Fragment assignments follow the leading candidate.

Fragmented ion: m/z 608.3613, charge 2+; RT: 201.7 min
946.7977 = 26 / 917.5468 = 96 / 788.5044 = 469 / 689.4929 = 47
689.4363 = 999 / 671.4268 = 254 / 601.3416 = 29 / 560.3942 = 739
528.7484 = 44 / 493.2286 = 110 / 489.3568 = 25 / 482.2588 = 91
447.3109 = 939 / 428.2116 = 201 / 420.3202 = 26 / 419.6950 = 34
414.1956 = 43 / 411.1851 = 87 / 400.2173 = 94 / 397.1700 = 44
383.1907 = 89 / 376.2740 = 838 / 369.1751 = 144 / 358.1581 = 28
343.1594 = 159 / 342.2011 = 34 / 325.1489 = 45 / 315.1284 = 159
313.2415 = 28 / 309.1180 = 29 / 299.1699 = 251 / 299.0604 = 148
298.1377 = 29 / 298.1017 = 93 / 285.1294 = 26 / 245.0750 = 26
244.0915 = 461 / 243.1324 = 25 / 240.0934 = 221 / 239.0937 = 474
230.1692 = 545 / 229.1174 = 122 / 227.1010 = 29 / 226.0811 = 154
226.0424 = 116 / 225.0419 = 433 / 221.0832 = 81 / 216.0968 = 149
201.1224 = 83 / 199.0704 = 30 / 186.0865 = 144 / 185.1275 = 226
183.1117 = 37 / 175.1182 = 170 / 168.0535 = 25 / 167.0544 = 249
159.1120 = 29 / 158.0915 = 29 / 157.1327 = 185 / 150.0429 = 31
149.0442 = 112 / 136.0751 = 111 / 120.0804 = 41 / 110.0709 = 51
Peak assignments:
y(1)	376.2740
y(2)	447.3109
y(3)	560.3942
y(4)	689.4363
y(5)	788.5044
y(6)	917.5468
b(2)	185.1275
b(3)	299.1699
b(4)	428.2116
y(4)-H2O	671.4268
b(4)-NH3	411.1851
a(2)	157.1327
a(4)	400.2173
int(AN-CO)	158.0915
int(AN)	186.0865
int(EV-CO)	201.1224
int(NE-CO)	216.0968
int(NE-H2O)	226.0811
int(EV)	229.1174
int(EL)	243.1324
int(NE)	244.0915
int(ANE)	315.1284
int(NEV-H2O)	325.1489
int(VEL)	342.2011
int(NEV)	343.1594
int(EVE)	358.1581
int(ANEV)	414.1956
intact tag	230.1692
Proposed peptides:
  LANEVELAK[TMT6plex] (99%)
Elemental formula: C51[13C]4H95N12[15N]O17
Calculated monoisotopic mass: 1214.7073 Da
Share of listed intensity explained: 69%
Bond coverage: 7 of 8
Observed mass: 1214.708 Da
Residues whose order the peaks leave open: L1-A2

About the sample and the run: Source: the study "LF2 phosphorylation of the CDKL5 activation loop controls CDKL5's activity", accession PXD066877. The material is from Chlamydomonas reinhardtii. Sample conditions: method: TMT 6-plex, Q Exactive Plus. Digestion was done with trypsin. The method of fragmentation was HCD.